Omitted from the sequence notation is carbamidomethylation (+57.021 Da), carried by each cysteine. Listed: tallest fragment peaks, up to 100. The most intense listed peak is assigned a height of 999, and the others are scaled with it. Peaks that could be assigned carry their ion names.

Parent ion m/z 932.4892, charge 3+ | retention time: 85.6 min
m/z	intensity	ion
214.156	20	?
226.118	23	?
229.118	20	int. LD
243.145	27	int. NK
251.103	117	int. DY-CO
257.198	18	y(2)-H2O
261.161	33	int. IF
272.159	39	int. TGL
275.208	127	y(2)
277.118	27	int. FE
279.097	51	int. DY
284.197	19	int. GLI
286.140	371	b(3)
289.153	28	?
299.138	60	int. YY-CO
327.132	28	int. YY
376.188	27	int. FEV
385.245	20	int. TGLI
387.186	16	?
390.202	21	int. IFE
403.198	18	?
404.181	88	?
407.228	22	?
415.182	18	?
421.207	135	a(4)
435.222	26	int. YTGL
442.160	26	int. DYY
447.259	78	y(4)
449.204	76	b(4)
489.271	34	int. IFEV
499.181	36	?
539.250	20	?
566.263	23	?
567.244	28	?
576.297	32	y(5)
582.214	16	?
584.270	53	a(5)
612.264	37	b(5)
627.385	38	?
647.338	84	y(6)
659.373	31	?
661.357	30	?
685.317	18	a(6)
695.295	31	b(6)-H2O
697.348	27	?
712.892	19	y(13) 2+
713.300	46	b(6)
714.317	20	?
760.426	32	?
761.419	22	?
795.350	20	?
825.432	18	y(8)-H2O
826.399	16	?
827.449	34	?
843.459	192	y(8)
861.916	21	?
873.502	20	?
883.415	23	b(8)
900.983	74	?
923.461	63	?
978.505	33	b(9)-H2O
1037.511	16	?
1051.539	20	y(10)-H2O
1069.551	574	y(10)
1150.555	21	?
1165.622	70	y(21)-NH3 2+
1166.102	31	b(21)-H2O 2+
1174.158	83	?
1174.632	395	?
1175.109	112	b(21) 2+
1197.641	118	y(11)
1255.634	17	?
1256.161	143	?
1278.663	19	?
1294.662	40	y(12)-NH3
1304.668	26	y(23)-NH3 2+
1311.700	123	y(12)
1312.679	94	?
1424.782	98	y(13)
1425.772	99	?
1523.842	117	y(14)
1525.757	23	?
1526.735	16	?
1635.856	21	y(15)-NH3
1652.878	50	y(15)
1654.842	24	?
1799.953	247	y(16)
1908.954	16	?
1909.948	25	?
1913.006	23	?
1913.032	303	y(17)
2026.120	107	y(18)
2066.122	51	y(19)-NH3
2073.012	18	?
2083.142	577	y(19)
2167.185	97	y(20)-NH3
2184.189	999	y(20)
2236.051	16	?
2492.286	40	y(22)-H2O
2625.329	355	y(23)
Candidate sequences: {"GLDYYTGLIFEVINKPEPVAEGDKK": "99%"}
Modified residues: none; Formula: C129H199N29O40; Error: +1.0 ppm; Protein: Histidine--tRNA ligase, mitochondrial (SMACR_05873, A0A8S8ZJA7); Organism: Sordaria macrospora; Residues whose order the peaks leave open: G1-L2, P16-E17, P18-V19, G22-D23

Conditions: Sample from Sordaria macrospora. Experimental condition: strain: R19027 (wild type); genotype: wild type; genome: PRJNA391581; material: mycelium; time: 7 days; medium: BMM liquid medium; method: trypsin digestion, pH 8. Digest: trypsin.